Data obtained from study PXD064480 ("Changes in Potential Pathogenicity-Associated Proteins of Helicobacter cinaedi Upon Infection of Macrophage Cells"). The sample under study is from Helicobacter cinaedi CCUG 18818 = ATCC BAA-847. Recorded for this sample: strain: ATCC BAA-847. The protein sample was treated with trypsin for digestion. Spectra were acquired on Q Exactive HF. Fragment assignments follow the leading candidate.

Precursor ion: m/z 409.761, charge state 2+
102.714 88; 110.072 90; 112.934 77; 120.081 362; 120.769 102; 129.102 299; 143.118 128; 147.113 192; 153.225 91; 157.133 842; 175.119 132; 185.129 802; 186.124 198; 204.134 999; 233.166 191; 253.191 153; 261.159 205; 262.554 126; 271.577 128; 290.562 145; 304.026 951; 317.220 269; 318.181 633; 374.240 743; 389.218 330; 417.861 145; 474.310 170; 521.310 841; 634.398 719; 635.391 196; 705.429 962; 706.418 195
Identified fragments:
| m/z | ion |
|---|---|
| 147.113 | y1 +K |
| 204.134 | y2 +G |
| 317.220 | y3 +I |
| 374.240 | y4 +G |
| 521.310 | y5 +F |
| 261.159 | y5 2+ |
| 634.398 | y6 +L |
| 705.429 | y7 +A |
| 185.129 | b2 +IA |
| 129.102 | y1-H2O |
| 186.124 | y2-H2O |
| 157.133 | a2 |
| 318.181 | int. LFG |
| 389.218 | int. ALFG |
| 120.081 | imm. F |
Assignment: IALFGIGK
Confidence: 99%
Mods: none; Molecular formula: C40H67N9O9; Monoisotopic mass: 817.5062 Da; Bonds covered: 7 of 7; Source protein: Oxidoreductase (HCBAA847_0254, A0AAI8MLG2); Protein's organism: Helicobacter cinaedi; Precursor neutral mass: 817.507 Da